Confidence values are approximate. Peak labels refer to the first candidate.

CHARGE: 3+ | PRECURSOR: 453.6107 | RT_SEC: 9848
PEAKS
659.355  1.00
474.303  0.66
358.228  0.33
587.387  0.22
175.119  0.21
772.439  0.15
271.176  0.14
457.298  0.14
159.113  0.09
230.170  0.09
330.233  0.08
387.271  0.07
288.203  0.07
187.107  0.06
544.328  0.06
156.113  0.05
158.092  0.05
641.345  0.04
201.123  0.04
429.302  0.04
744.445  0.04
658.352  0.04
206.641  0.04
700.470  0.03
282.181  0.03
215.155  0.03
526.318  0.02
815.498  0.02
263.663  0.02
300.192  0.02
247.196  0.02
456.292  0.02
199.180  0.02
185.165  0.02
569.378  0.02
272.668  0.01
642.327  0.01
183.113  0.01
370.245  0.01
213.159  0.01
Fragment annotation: {"175.119": "y1 +R", "288.203": "y2 +L", "387.271": "y3 +V", "474.303": "y4 +S", "587.387": "y5 +I", "700.470": "y6 +L", "815.498": "y7 +D", "358.228": "b1 +(tmt)-Q", "457.298": "b2 +V", "544.328": "b3 +S", "659.355": "b4 +D", "772.439": "b5 +L", "158.092": "y1-NH3", "271.176": "y2-NH3", "370.245": "y3-NH3", "456.292": "y4-H2O", "569.378": "y5-H2O", "526.318": "b3-H2O", "641.345": "b4-H2O", "642.327": "b4-NH3", "330.233": "a1", "429.302": "a2", "744.445": "a5", "159.113": "int VS-CO", "183.113": "int IS-H2O", "185.165": "int VL-CO", "187.107": "int VS", "201.123": "int IS", "213.159": "int VL", "282.181": "int ISV-H2O", "300.192": "int ISV", "230.170": "cleaved tag"}
Call: (tmt)-QVSDLISVLR
Probability: 99%
Next best: none found
Modifications: a TMT 6/10/11-plex tag on the N-terminus
Elemental formula: C57[13C]4H108N15[15N]O18
Mass error: -2.2 ppm
Intensity explained: 94%
Backbone bonds with an ion: 9 of 9
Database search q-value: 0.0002
Protein's organism: Homo sapiens
Neutral mass: 1357.810 Da

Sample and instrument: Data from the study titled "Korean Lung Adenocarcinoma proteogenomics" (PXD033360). Organism of origin: Homo sapiens. Sample details: material: lung tissue; clinical group: never-smoker lung adenocarcinoma without EGFR or ALK alteration; extract: tryptic peptides, high-pH reversed-phase fraction, global proteome; fraction: 17. Digestion protease: trypsin. Which instrument and fragmentation? Q Exactive and HCD.